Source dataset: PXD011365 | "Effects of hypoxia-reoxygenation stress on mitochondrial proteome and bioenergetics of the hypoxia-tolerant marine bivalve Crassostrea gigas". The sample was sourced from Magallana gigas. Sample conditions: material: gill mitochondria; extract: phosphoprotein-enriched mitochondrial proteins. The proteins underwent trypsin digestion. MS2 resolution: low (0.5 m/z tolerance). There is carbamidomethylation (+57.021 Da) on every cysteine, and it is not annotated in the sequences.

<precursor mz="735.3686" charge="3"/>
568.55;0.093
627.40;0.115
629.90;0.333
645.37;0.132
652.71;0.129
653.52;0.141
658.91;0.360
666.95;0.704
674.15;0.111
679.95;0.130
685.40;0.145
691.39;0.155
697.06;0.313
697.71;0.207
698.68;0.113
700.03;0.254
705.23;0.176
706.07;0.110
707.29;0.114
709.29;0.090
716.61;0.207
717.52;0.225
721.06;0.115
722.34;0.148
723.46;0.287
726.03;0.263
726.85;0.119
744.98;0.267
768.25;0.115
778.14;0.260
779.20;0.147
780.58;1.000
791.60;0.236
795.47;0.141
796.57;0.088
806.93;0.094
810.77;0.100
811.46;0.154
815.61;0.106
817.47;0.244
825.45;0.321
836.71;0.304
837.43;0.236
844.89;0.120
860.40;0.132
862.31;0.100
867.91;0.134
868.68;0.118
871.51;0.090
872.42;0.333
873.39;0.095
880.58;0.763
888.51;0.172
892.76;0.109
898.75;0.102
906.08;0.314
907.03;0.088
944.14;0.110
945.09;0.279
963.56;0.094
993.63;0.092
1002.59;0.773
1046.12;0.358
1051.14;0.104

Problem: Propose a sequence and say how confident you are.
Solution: LSDESLARPPDEVFDIICK (99%)

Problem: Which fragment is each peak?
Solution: 780.58 -> y13++; 1002.59 -> y17++; 880.58 -> y15++; 666.95 -> y11++; 1046.12 -> y18++; 872.42 -> b8; 836.71 -> b15++ or y14++; 945.09 -> y16++; 744.98 -> y12++; 795.47 -> y6; 645.37 -> b6; 873.39 -> b8 isotope; 796.57 -> y6 isotope

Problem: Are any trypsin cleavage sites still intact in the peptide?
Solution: There are none.